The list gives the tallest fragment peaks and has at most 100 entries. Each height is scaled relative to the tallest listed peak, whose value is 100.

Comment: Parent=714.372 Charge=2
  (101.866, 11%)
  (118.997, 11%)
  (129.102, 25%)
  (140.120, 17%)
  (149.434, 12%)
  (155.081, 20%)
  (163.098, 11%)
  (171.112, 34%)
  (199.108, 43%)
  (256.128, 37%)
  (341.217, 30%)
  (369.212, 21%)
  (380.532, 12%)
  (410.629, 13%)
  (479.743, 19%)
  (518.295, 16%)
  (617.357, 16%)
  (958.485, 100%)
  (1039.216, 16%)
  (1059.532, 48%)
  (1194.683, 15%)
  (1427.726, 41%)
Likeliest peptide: TPGITPEDVGINSK, 90%
Chemical formula: C61H102N16O23; Cleavages seen: 6 of 13; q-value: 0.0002; Source protein: DUF4861 domain-containing protein (SAMN05444388_11299, A0A1M5TZ31); Taxon: Flavobacterium johnsoniae; Stretches of unproven order: T1-P2, P6-D8, G10-K14
Peaks accounted for: {"y9": 958.485, "y10": 1059.532, "b2": 199.108, "b3": 256.128, "a2": 171.112, "a4": 341.217, "y1-H2O": 129.102, "b4": 369.212, "internal PG": 155.081, "y9²⁺": 479.743, "y5": 518.295, "y6": 617.357}

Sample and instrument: The biological material was derived from Flavobacterium johnsoniae. Sample conditions: strain: CJ1827 (streptomycin-resistant derivative of ATCC 17061); material: cell lysate; medium: Casitone Yeast Extract (CYE); extract: anti-GFP co-immunoprecipitation after DSSO cross-linking. The digesting enzyme was trypsin. Data acquired on Q Exactive Plus. The software merged each recognised isotope cluster into one peak at charge 1.